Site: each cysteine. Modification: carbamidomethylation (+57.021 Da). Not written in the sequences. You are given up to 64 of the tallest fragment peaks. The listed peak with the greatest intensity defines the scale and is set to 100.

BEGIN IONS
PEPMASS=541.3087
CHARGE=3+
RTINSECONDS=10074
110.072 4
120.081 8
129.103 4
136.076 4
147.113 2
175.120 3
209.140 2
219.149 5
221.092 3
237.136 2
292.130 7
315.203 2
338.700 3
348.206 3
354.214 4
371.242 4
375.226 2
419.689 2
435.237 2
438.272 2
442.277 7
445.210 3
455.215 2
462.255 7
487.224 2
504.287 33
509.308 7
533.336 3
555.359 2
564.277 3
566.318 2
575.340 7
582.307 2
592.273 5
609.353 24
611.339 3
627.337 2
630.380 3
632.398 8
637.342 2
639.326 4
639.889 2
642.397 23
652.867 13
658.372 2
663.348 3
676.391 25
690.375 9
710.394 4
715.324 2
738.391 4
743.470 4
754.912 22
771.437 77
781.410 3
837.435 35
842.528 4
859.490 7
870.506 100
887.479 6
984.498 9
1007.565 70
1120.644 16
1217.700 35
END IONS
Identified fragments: 175.120 = y(1), 371.242 = y(3), 442.277 = y(4), 555.359 = y(5), 642.397 = y(6), 771.437 = y(7), 870.506 = y(8), 1007.565 = y(9), 504.287 = y(9)++, 1120.644 = y(10), 1217.700 = y(11), 609.353 = y(11)++, 652.867 = y(12)++, 754.912 = y(14)++, 354.214 = y(3)-NH3, 209.140 = internal-HV-CO, 237.136 = internal-HV, 292.130 = internal-GFS, 348.206 = internal-PLH, 435.237 = internal-SPLH, 663.348 = internal-PLHVES, 110.072 = immonium H, 120.081 = immonium F
Ranked matches:
* IGFSPLHVESLAPVR 99%
Molecular formula: C75H120N20O20
Theoretical neutral mass: 1620.8988 Da
Another precursor seems to contribute: VFFDISIDK/2 at m/z 542.29, with 147.113 = y(1), 375.226 = y(3), 462.255 = y(4), 575.340 = y(5), 837.435 = y(7), 984.498 = y(8)

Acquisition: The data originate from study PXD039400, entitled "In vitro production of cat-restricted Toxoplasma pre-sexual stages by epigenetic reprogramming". Species in the dataset: Homo sapiens and Toxoplasma gondii RH. enzyme=trypsin. Instrument: Q Exactive HF.